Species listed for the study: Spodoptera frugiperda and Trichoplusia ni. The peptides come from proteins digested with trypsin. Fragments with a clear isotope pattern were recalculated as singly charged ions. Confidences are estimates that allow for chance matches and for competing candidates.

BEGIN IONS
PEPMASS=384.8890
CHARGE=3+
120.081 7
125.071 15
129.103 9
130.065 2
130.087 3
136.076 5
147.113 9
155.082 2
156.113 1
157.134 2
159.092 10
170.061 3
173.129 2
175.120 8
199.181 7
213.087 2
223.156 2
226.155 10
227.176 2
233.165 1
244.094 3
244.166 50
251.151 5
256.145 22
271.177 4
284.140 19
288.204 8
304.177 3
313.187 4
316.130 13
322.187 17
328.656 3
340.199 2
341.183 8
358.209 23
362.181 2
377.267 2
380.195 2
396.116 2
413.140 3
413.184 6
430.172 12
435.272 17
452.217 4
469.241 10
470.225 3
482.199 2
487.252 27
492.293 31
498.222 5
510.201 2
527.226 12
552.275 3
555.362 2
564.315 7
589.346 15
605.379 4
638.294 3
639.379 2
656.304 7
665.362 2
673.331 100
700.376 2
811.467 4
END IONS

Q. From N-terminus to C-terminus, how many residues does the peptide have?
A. The peptide is 10 residues long.

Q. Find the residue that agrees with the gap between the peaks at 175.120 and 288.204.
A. Taking the difference yields 113.084, in agreement with leucine or isoleucine (L/I), residue mass 113.084.

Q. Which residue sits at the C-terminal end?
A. R = arginine.

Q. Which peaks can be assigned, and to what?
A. 120.08 [imm F] | 157.13 [a2] | 175.12 [y1] | 271.18 [y2-NH3] | 288.20 [y2] | 304.18 [b3-H2O] | 322.19 [b3] | 362.18 [HLE-H2O internal] | 380.20 [HLE internal] | 435.27 [b4] | 492.29 [y4] | 564.32 [b5] | 589.35 [y5] | 700.38 [b7-H2O]

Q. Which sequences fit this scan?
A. ALHLEPGFIR [99%]

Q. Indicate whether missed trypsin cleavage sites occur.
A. The peptide contains none.

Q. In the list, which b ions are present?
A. b3, b4 and b5.

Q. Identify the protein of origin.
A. Peroxisomal targeting signal 1 receptor (LOC113491735, A0A7E5V8T5, Trichoplusia ni), residues 438 to 447.